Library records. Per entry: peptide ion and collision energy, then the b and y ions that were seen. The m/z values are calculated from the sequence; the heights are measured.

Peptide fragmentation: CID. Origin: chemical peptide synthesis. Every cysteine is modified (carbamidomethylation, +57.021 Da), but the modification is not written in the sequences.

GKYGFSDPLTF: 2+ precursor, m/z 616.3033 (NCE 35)
186.124	6	b2
267.134	49	y2
349.187	4	b3
378.172	1	b7^2+
380.218	1	y3
406.208	7	b4
477.271	67	y4
483.240	2	b9^2+
533.764	82	b10^2+
553.277	26	b5
587.793	18	y10^2+
592.298	15	y5
640.309	17	b6
679.330	17	y6
755.336	76	b7
826.398	8	y7
852.389	2	b8
883.420	6	y8
965.473	100	b9
1046.483	28	y9
1066.520	65	b10
1174.578	1	y10

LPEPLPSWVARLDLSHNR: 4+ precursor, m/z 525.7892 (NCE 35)
175.119	2	y1
209.450	2	y5^3+
211.144	21	b2
213.614	7	y3^2+
257.130	5	y4^2+
285.487	1	y7^3+
289.162	3	y2
313.672	25	y5^2+
337.521	1	y8^3+
340.187	18	b3
361.200	2	y9^3+
371.186	3	y6^2+
394.223	9	y10^3+
426.221	10	y3
437.239	5	b4
456.249	17	y11^3+
485.260	4	y12^3+
505.778	7	y8^2+
513.253	9	y4
517.611	91	y13^3+
541.297	32	y9^2+
550.324	11	b5
555.306	12	y14^3+
590.831	42	y10^2+
604.665	3	b16^3+
623.851	3	b11^2+
626.337	7	y5
647.376	2	b6
680.393	2	b12^2+
683.871	23	y11^2+
727.387	17	y12^2+
734.408	6	b7
737.906	31	b13^2+
741.364	1	y6
775.913	100	y13^2+
794.448	4	b14^2+
832.455	3	y14^2+
837.964	1	b15^2+
854.448	1	y7
880.981	21	y15^2+
906.494	1	b16^2+
920.488	3	b8
945.503	1	y16^2+
994.029	1	y17^2+
1019.556	1	b9
1081.586	1	y9
1180.655	1	y10
1246.694	1	b11

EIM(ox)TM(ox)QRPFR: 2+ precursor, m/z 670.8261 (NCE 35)
243.134	8	b2
322.187	6	y2
352.204	17	y5^2+
390.169	1	b3
419.240	100	y3
461.710	5	b7^2+
476.245	38	y7^2+
491.217	2	b4
510.236	8	b8^2+
549.763	16	y8^2+
703.400	8	y5
766.311	9	b6
850.435	2	y6
922.412	37	b7
951.483	5	y7
1098.518	1	y8
1166.533	26	b9

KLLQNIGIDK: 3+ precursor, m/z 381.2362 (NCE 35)
121.597	1	b2^2+
131.574	1	y2^2+
147.113	6	y1
188.116	1	y3^2+
216.626	2	y4^2+
242.168	4	b4^2+
242.186	4	b2
262.140	5	y2
273.168	2	y5^2+
355.732	40	b6^2+
375.224	1	y3
394.219	1	y7^2+
432.245	100	y4
440.784	6	b8^2+
450.761	3	y8^2+
483.329	3	b4
498.298	1	b9^2+
507.303	1	y9^2+
545.329	2	y5
597.372	22	b5
659.372	2	y6
710.456	1	b6
767.477	1	b7
787.431	1	y7
880.561	1	b8

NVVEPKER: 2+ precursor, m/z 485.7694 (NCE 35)
175.119	4	y1
214.119	26	b2
265.158	4	y4^2+
304.162	2	y2
313.187	20	b3
329.680	1	y5^2+
334.192	1	b6^2+
379.214	64	y6^2+
428.748	14	y7^2+
432.257	1	y3
442.230	10	b4
529.309	50	y4
539.282	1	b5
658.352	47	y5
667.377	1	b6
757.420	100	y6
796.420	4	b7
856.489	1	y7

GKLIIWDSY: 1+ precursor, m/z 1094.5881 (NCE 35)
384.140	4	y3
412.292	22	b4
525.376	56	b5
570.219	8	y4
683.304	24	y5
711.455	63	b6
796.388	6	y6
826.482	100	b7
909.472	6	y7
913.514	77	b8
1037.567	1	y8

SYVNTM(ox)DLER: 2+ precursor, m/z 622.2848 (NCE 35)
175.119	1	y1
251.103	44	b2
304.162	15	y2
340.158	1	y5^2+
350.171	30	b3
417.246	7	y3
464.214	8	b4
497.237	89	y8^2+
532.273	23	y4
565.262	36	b5
578.769	28	y9^2+
679.308	24	y5
712.297	9	b6
780.356	38	y6
827.324	9	b7
894.399	100	y7
940.408	11	b8
993.467	59	y8
1069.451	8	b9
1156.530	1	y9

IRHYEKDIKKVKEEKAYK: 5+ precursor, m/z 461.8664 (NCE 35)
136.422	1	b3^3+
147.113	2	y1
190.776	2	b4^3+
191.110	2	y3^2+
204.129	1	b3^2+
213.455	1	y5^3+
255.158	1	y4^2+
256.469	1	y6^3+
270.192	4	b2
285.661	1	b4^2+
299.168	3	y7^3+
310.176	2	y2
314.831	1	b7^3+
319.679	15	y5^2+
332.190	1	y8^3+
350.182	5	b5^2+
352.526	1	b8^3+
374.889	9	y9^3+
381.213	5	y3
384.200	2	y6^2+
395.224	20	b9^3+
407.251	12	b3
414.230	14	b6^2+
417.587	4	y10^3+
437.923	12	b10^3+
448.248	12	y7^2+
455.282	72	y11^3+
470.945	2	b11^3+
471.743	100	b7^2+
497.782	7	y8^2+
509.308	4	y4
528.285	7	b8^2+
536.322	14	y13^3+
556.658	15	b13^3+
561.830	27	y9^2+
570.315	6	b4
579.337	3	y14^3+
592.333	7	b9^2+
599.672	5	b14^3+
625.877	13	y10^2+
633.691	8	y15^3+
638.351	3	y5
642.370	3	b15^3+
656.380	2	b10^2+
666.049	5	b16^3+
679.377	1	y16^3+
682.419	2	y11^2+
699.357	12	b5
705.914	1	b11^2+
720.404	1	b17^3+
731.411	1	y17^3+
739.932	2	y12^2+
767.393	3	y6
769.962	1	b12^2+
803.980	1	y13^2+
827.452	1	b6
834.483	1	b13^2+
868.501	1	y14^2+
895.488	1	y7
899.005	1	b14^2+
942.479	2	b7
994.557	2	y8
1018.562	1	y16^2+
1055.563	1	b8
1122.652	1	y9